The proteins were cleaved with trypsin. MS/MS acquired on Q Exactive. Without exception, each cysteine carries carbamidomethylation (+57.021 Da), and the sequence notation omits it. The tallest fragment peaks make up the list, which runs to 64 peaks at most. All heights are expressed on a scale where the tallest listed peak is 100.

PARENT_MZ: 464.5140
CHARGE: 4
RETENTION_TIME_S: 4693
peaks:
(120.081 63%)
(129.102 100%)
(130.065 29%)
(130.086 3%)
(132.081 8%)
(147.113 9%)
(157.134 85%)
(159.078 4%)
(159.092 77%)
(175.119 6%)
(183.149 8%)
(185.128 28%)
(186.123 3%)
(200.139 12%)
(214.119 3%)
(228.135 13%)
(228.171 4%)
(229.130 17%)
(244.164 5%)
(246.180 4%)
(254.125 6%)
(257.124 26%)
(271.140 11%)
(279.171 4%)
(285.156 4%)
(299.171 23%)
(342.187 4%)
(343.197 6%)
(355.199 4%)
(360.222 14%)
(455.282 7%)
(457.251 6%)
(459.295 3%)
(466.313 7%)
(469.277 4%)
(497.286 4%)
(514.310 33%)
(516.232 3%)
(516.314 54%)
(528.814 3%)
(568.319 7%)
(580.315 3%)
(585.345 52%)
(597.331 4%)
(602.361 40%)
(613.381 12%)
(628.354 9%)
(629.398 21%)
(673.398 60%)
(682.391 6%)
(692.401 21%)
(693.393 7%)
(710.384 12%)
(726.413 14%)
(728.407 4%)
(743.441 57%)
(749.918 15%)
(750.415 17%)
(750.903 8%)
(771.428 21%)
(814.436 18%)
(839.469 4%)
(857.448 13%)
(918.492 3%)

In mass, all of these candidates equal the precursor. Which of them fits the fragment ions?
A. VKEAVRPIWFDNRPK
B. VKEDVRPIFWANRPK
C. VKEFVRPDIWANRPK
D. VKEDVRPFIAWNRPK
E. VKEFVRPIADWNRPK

Answer: B

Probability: 0.99
Fragment annotation:
- imm(F), 120.081
- y1-H2O, 129.102
- y1-NH3, 130.086
- y1, 147.113
- imm(W), 159.092
- b2, 228.171
- y2, 244.164
- ANR internal, 342.187
- b6-H2O++, 355.199
- VRPI internal, 466.313
- b8++, 469.277
- y4-NH3, 497.286
- y4, 514.310
- y5-NH3, 568.319
- y5, 585.345
- y11++, 692.401
- b6-NH3, 710.384
- y12++, 749.918
- y12++ isotope, 750.415
- y6, 771.428
- y13++, 814.436
- y7, 918.492
Further peaks fit a co-eluting peptide: ALNLGVNVK, 2+, precursor 464.28. Ions: b2 185.128, y2 246.180, b3 299.171, y3 360.222, y4 459.295, y5 516.314, y6 629.398, b7 682.391, y7 743.441